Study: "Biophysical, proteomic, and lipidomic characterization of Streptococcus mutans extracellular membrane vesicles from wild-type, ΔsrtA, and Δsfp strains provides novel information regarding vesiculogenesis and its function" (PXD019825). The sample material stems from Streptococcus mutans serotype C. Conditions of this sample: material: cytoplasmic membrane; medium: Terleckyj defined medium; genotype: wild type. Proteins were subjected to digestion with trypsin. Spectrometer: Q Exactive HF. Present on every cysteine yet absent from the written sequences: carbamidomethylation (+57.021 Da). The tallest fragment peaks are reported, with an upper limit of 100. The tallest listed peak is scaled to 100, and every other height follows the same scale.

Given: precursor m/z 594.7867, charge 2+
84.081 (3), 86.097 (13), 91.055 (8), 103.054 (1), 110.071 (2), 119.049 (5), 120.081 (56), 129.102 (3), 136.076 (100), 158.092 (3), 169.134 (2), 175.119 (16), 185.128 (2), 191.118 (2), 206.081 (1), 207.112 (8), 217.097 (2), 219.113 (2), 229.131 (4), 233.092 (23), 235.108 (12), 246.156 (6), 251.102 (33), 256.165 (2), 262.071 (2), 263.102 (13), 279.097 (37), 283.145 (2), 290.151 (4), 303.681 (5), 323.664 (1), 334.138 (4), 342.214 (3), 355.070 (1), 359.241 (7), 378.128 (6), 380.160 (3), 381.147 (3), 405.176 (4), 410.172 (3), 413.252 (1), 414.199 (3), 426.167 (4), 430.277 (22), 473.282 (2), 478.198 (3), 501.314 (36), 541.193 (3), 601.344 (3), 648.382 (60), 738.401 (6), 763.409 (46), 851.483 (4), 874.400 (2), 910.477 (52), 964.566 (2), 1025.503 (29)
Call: YDFDFAALAR
Posterior probability: 99%
Formula: C56H77N13O16
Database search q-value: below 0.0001
From protein: Probable bifunctional oligoribonuclease and PAP phosphatase NrnA (nrnA, Q8DTN6)
Position in protein: 178-187
Protein's organism: Streptococcus mutans
Measured neutral mass: 1187.559 Da
Residues whose order the peaks leave open: none
Interpreted peaks:
ion	m/z
imm L/I	86.097
imm F	120.081
imm Y	136.076
y1-NH3	158.092
y1	175.119
int. AL	185.128
int. FA-CO	191.118
int. FA	219.113
y2-NH3	229.131
int. DF-CO	235.108
y2	246.156
a2	251.102
int. AAL	256.165
int. DF	263.102
b2	279.097
int. FAA	290.151
int. DFA	334.138
y3-NH3	342.214
y3	359.241
int. DFD	378.128
int. DFAA	405.176
int. FDF	410.172
y4-NH3	413.252
b3	426.167
y4	430.277
y5	501.314
b4	541.193
y6	648.382
y7	763.409
y8	910.477
y9	1025.503